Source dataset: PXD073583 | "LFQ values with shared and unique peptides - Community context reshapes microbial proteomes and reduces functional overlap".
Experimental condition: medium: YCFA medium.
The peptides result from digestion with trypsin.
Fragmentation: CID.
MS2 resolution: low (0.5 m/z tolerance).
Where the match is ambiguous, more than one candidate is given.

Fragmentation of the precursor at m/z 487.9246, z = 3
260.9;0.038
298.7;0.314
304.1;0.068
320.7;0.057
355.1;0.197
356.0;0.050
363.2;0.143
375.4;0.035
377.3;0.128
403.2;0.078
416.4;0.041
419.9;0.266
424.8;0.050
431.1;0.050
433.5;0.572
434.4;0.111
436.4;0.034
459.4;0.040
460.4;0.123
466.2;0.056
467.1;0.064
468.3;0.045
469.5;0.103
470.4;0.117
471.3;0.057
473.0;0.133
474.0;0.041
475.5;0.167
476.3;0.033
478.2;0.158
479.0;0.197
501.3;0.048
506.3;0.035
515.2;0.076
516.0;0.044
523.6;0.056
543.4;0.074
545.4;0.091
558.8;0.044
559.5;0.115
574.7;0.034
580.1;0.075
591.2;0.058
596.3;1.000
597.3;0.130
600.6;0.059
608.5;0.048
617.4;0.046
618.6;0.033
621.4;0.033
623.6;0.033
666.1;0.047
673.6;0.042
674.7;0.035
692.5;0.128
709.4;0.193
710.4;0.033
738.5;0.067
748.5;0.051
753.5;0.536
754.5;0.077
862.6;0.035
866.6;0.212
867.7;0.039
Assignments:
y2 +ER 304.1
y4 +YE 596.3
y4^2 298.7
y5 +I 709.4
y7^2 +PL 460.4
y9^2 +IG 545.4
b5 543.4
b7 +PL 753.5
b7^2 377.3
b8 +I 866.6
b8^2 433.5
b3-H2O or y5^2 355.1
y4+i 597.3
y5+i 710.4
b7+i 754.5
b8+i 867.7
Possible peptides: {"KDEIGPLIYEER": "99%"}
Mods: none | Formula: C65H104N16O22 | Monoisotopic mass: 1460.7511 Da | Mass error: +0.6 ppm | Matched intensity: 53% | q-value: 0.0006 | Species: Butyrivibrio fibrisolvens | Order not shown by the fragments: K1-E3, I4-G5, P6-L7, Y9-E10, E11-R12